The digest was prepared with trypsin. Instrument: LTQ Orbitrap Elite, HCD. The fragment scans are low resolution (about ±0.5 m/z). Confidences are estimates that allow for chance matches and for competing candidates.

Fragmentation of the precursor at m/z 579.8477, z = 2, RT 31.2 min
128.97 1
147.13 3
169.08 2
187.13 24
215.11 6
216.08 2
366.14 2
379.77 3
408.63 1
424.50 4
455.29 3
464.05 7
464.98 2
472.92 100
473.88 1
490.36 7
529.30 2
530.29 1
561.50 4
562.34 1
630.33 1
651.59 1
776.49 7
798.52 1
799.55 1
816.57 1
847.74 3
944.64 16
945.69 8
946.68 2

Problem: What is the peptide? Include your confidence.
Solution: TIPASKAPVFK
Confidence: 0.99
Alternatives: none

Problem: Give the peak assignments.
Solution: 147.13 y1, 490.36 y4, 561.50 y5, 776.49 y7, 944.64 y9, 472.92 y9²⁺, 215.11 b2, 379.77 y7-H2O²⁺, 464.05 y9-H2O²⁺, 187.13 a2, 562.34 y5 M+1, 945.69 y9 M+1

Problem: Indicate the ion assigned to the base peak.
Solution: It is y9²⁺ at m/z 472.92: the last 9 residues (PASKAPVFK), charge 2+.

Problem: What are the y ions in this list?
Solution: y1, y4, y5, y7 and y9.

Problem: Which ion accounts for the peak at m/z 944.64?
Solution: Ion: y9. m/z: 944.64. Corresponds to the last 9 residues (PASKAPVFK), charge 1+.

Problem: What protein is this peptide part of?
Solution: Histone family protein DNA-binding protein (Ccel_2424, B8I5L8, Ruminiclostridium cellulolyticum), residues 70 to 80.